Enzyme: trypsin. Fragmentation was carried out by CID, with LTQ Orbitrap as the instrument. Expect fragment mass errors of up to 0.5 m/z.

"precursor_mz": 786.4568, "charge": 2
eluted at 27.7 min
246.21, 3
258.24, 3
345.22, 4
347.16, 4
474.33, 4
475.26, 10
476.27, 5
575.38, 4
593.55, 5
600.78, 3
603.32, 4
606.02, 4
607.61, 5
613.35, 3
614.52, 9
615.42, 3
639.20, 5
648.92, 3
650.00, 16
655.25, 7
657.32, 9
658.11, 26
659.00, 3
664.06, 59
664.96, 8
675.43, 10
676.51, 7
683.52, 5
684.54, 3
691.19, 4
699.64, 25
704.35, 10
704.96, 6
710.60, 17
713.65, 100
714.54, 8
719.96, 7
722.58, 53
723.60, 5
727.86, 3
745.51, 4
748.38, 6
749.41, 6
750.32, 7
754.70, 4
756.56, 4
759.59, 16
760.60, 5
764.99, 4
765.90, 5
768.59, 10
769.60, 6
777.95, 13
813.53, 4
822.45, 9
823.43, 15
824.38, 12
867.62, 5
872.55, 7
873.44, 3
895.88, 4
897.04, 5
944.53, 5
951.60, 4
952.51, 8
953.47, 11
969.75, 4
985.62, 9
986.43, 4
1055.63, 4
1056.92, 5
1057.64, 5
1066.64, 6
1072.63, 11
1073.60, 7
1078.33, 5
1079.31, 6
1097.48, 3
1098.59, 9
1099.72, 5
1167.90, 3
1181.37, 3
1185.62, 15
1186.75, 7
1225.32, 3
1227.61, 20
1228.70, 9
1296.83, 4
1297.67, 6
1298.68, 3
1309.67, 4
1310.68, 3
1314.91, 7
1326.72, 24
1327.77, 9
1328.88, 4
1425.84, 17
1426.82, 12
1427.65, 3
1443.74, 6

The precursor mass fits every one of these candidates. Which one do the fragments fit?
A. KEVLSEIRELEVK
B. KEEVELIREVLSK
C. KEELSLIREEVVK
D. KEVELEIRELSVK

Answer: C
The b and y ion matches total 10 for A, 14 for B, 24 for C and 11 for D.

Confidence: 0.99
Fragment annotation:
- 246.21: y2
- 345.22: y3
- 474.33: y4
- 603.32: y5
- 759.59: y6
- 872.55: y7
- 985.62: y8
- 1072.63: y9
- 1185.62: y10
- 658.11: y11(2+)
- 1443.74: y12
- 722.58: y12(2+)
- 258.24: b2
- 813.53: b7
- 1098.59: b9
- 1227.61: b10
- 614.52: b10(2+)
- 1326.72: b11
- 664.06: b11(2+)
- 1425.84: b12
- 1055.63: y9-17
- 1296.83: y11-18
- 951.60: b8-18
- 952.51: b8-17
- 1309.67: b11-17
- 713.65: b12(2+) or y12-18(2+)
- 760.60: y6 M+1
- 873.44: y7 M+1
- 986.43: y8 M+1
- 1073.60: y9 M+1
- 1099.72: b9 M+1
- 1186.75: y10 M+1
- 1228.70: b10 M+1
- 1310.68: b11-17 M+1
- 1327.77: b11 M+1